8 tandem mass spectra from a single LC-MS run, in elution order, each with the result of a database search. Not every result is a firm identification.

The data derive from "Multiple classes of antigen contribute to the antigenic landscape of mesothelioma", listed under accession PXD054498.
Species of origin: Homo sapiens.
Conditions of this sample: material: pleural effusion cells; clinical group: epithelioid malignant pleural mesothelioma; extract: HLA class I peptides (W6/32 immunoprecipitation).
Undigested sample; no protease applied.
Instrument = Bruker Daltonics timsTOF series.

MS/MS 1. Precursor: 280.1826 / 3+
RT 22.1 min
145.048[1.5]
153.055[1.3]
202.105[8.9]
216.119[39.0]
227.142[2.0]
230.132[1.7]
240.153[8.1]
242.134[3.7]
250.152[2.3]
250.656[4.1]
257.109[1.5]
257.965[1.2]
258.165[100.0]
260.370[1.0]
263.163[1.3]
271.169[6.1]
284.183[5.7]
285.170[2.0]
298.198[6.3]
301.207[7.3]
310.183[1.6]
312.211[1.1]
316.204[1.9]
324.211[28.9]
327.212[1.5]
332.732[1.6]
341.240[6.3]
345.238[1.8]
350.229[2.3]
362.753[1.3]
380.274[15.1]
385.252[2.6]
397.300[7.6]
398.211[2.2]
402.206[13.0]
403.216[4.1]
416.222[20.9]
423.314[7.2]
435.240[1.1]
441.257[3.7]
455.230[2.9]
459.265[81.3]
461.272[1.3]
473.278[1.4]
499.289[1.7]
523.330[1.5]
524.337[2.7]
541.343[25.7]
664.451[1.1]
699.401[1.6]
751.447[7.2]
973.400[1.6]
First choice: not identified

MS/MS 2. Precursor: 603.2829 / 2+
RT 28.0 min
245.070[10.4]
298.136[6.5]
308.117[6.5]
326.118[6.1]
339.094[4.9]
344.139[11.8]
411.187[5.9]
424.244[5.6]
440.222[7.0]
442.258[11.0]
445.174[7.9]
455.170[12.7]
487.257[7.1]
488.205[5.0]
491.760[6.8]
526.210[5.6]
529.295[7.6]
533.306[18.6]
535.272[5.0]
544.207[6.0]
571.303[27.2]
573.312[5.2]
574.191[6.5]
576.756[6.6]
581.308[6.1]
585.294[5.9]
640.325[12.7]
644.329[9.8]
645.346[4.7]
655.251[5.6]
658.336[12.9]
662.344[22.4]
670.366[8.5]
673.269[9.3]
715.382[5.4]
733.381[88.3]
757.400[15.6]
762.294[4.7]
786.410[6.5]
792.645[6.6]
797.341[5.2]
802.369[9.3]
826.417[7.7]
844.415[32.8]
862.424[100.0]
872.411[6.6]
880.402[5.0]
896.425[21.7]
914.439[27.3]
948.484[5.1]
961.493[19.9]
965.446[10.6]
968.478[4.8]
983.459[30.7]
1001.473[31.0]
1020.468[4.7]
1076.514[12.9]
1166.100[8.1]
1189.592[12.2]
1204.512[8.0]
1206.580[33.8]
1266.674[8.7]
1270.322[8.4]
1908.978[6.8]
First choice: EDVEAEKLSW (confidence 0.99)
Theoretical neutral mass: 1204.5612 Da
Cleavages seen: 8 of 9
Peaks accounted for:
245.070[10.4] [b2]
298.136[6.5] [?]
308.117[6.5] [?]
326.118[6.1] [?]
339.094[4.9] [?]
344.139[11.8] [b3]
411.187[5.9] [?]
424.244[5.6] [?]
440.222[7.0] [?]
442.258[11.0] [int. AEKL]
445.174[7.9] [?]
455.170[12.7] [b4-H2O]
487.257[7.1] [?]
488.205[5.0] [?]
491.760[6.8] [?]
526.210[5.6] [b5-H2O]
529.295[7.6] [?]
533.306[18.6] [y4]
535.272[5.0] [?]
544.207[6.0] [?]
571.303[27.2] [?]
573.312[5.2] [?]
574.191[6.5] [?]
576.756[6.6] [?]
581.308[6.1] [?]
585.294[5.9] [?]
640.325[12.7] [?]
644.329[9.8] [y5-H2O]
645.346[4.7] [?]
655.251[5.6] [b6-H2O]
658.336[12.9] [?]
662.344[22.4] [y5]
670.366[8.5] [?]
673.269[9.3] [b6]
715.382[5.4] [y6-H2O]
733.381[88.3] [y6]
757.400[15.6] [?]
762.294[4.7] [?]
786.410[6.5] [?]
792.645[6.6] [?]
797.341[5.2] [?]
802.369[9.3] [?]
826.417[7.7] [?]
844.415[32.8] [y7-H2O]
862.424[100.0] [y7]
872.411[6.6] [?]
880.402[5.0] [?]
896.425[21.7] [b8-H2O]
914.439[27.3] [b8]
948.484[5.1] [?]
961.493[19.9] [y8]
965.446[10.6] [?]
968.478[4.8] [?]
983.459[30.7] [b9-H2O]
1001.473[31.0] [b9]
1020.468[4.7] [?]
1076.514[12.9] [y9]
1166.100[8.1] [?]
1189.592[12.2] [?]
1204.512[8.0] [?]
1206.580[33.8] [?]
1266.674[8.7] [?]
1270.322[8.4] [?]
1908.978[6.8] [?]

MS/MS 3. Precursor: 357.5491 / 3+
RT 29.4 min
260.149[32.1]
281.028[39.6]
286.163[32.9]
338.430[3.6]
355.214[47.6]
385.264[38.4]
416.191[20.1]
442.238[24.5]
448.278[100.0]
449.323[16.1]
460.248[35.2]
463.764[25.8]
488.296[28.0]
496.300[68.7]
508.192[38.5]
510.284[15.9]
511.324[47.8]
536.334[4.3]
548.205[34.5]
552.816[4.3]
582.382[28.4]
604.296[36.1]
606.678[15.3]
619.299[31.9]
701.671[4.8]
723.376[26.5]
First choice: unknown

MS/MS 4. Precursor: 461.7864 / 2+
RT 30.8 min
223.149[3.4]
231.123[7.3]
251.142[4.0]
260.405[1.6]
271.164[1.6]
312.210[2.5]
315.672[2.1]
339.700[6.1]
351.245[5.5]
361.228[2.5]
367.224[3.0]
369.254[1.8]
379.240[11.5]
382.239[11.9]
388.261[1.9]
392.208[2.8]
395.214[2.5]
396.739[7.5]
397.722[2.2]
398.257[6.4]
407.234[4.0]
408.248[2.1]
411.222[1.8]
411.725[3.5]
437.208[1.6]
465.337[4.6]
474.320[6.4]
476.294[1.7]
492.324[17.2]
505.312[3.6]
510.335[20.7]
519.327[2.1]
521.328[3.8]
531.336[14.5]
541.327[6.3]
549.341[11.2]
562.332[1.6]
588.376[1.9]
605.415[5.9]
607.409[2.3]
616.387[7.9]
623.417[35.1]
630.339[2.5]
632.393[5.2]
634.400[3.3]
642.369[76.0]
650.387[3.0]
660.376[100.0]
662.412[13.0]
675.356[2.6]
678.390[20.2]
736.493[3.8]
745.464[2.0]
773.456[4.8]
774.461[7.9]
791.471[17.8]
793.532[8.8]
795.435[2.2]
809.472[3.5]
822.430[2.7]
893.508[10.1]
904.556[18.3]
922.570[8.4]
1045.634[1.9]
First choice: EGLIKHIL (confidence 0.99)
Theoretical neutral mass: 921.5648 Da
Cleavages seen: 7 of 7
Peaks accounted for:
223.149[3.4] [?]
231.123[7.3] [?]
251.142[4.0] [?]
260.405[1.6] [?]
271.164[1.6] [b5++]
312.210[2.5] [y5++]
315.672[2.1] [?]
339.700[6.1] [b6++]
351.245[5.5] [?]
361.228[2.5] [?]
367.224[3.0] [?]
369.254[1.8] [?]
379.240[11.5] [int. IKH]
382.239[11.9] [y3]
388.261[1.9] [?]
392.208[2.8] [?]
395.214[2.5] [b4-H2O]
396.739[7.5] [?]
397.722[2.2] [?]
398.257[6.4] [?]
407.234[4.0] [?]
408.248[2.1] [?]
411.222[1.8] [?]
411.725[3.5] [?]
437.208[1.6] [?]
465.337[4.6] [?]
474.320[6.4] [?]
476.294[1.7] [?]
492.324[17.2] [y4-H2O]
505.312[3.6] [?]
510.335[20.7] [y4]
519.327[2.1] [?]
521.328[3.8] [?]
531.336[14.5] [?]
541.327[6.3] [b5]
549.341[11.2] [?]
562.332[1.6] [?]
588.376[1.9] [?]
605.415[5.9] [?]
607.409[2.3] [?]
616.387[7.9] [?]
623.417[35.1] [y5]
630.339[2.5] [?]
632.393[5.2] [?]
634.400[3.3] [?]
642.369[76.0] [?]
650.387[3.0] [a6]
660.376[100.0] [b6-H2O]
662.412[13.0] [?]
675.356[2.6] [?]
678.390[20.2] [b6]
736.493[3.8] [y6]
745.464[2.0] [?]
773.456[4.8] [b7-H2O]
774.461[7.9] [b7-NH3]
791.471[17.8] [b7]
793.532[8.8] [y7]
795.435[2.2] [?]
809.472[3.5] [?]
822.430[2.7] [?]
893.508[10.1] [?]
904.556[18.3] [?]
922.570[8.4] [prec]
1045.634[1.9] [?]

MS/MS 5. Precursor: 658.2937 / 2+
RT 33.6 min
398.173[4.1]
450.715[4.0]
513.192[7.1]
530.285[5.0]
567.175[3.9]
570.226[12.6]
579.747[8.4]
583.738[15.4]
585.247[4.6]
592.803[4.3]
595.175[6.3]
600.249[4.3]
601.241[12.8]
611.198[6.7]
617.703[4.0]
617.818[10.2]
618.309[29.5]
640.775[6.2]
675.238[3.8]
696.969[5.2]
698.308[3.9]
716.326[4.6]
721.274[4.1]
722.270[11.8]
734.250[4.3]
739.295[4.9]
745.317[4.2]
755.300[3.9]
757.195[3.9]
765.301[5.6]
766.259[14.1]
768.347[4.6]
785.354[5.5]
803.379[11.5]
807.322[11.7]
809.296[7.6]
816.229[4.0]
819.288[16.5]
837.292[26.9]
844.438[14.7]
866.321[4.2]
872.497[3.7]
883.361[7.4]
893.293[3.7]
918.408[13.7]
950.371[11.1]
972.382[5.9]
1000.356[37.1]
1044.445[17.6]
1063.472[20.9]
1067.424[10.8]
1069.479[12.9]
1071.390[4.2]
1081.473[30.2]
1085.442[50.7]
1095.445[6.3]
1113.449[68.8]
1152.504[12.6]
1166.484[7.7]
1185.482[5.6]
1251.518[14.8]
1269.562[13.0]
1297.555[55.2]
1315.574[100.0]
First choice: unassigned

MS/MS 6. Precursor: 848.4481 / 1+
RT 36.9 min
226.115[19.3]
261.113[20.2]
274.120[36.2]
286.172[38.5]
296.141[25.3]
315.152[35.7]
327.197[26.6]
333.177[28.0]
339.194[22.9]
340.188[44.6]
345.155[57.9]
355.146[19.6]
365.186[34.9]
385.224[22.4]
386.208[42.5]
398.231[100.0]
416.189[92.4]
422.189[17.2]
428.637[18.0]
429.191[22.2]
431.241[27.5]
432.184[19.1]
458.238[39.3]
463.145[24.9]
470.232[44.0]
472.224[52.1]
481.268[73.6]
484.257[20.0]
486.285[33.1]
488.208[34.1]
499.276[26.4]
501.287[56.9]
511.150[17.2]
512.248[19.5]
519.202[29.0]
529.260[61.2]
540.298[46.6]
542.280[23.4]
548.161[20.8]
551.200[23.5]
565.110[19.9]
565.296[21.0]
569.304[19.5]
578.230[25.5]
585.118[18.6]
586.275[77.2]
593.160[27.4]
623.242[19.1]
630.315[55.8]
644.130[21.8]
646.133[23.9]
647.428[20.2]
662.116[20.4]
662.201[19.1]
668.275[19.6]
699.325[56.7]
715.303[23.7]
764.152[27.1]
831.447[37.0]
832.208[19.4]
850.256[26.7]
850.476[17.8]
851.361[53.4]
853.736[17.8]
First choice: MAAAALTSL (confidence 0.90)
Theoretical neutral mass: 847.4473 Da
Cleavages seen: 5 of 8
Peaks accounted for:
226.115[19.3] [?]
261.113[20.2] [?]
274.120[36.2] [b3]
286.172[38.5] [int. ALT]
296.141[25.3] [?]
315.152[35.7] [?]
327.197[26.6] [int. AAAL]
333.177[28.0] [?]
339.194[22.9] [?]
340.188[44.6] [?]
345.155[57.9] [b4]
355.146[19.6] [?]
365.186[34.9] [?]
385.224[22.4] [?]
386.208[42.5] [?]
398.231[100.0] [?]
416.189[92.4] [b5]
422.189[17.2] [?]
428.637[18.0] [?]
429.191[22.2] [?]
431.241[27.5] [?]
432.184[19.1] [?]
458.238[39.3] [?]
463.145[24.9] [?]
470.232[44.0] [?]
472.224[52.1] [?]
481.268[73.6] [?]
484.257[20.0] [?]
486.285[33.1] [y5-H2O]
488.208[34.1] [?]
499.276[26.4] [?]
501.287[56.9] [?]
511.150[17.2] [?]
512.248[19.5] [?]
519.202[29.0] [?]
529.260[61.2] [b6]
540.298[46.6] [?]
542.280[23.4] [?]
548.161[20.8] [?]
551.200[23.5] [?]
565.110[19.9] [?]
565.296[21.0] [?]
569.304[19.5] [?]
578.230[25.5] [?]
585.118[18.6] [?]
586.275[77.2] [?]
593.160[27.4] [?]
623.242[19.1] [?]
630.315[55.8] [b7]
644.130[21.8] [?]
646.133[23.9] [?]
647.428[20.2] [?]
662.116[20.4] [?]
662.201[19.1] [?]
668.275[19.6] [?]
699.325[56.7] [b8-H2O]
715.303[23.7] [?]
764.152[27.1] [?]
831.447[37.0] [?]
832.208[19.4] [?]
850.256[26.7] [?]
850.476[17.8] [?]
851.361[53.4] [?]
853.736[17.8] [?]

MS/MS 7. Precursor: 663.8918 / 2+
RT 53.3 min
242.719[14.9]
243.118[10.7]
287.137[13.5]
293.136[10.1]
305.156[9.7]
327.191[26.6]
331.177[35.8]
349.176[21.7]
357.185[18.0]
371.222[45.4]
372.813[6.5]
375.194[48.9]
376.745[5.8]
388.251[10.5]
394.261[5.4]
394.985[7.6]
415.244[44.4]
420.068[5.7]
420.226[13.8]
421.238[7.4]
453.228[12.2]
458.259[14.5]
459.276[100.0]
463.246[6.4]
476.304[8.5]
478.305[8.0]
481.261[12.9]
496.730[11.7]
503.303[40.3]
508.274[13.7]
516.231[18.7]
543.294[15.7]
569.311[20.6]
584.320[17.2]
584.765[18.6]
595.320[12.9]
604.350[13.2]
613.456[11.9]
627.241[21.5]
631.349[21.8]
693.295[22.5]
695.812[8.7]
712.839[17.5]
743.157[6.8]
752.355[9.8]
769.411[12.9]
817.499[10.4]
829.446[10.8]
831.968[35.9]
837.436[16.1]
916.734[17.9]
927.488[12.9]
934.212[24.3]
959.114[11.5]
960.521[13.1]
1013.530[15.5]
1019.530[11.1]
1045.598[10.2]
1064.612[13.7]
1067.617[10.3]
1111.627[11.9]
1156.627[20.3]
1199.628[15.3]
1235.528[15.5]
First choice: not identified

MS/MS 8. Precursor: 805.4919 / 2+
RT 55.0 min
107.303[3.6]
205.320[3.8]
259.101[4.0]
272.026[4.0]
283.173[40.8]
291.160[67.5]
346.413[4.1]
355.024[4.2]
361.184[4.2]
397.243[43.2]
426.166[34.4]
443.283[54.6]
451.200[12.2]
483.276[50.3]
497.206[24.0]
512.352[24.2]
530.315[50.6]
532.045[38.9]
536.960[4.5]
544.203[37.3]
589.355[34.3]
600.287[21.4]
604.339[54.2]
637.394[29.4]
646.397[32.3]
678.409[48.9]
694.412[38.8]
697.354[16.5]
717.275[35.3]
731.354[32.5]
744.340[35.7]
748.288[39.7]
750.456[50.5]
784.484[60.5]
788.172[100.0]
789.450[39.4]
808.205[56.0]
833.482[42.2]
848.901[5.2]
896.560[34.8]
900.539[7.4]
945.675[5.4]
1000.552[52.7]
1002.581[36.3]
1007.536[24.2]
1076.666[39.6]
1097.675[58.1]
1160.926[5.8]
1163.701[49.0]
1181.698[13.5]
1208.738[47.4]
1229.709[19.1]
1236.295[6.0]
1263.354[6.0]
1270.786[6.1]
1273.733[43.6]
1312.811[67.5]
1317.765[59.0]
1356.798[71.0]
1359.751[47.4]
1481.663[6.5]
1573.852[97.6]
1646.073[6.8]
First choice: no peptide assigned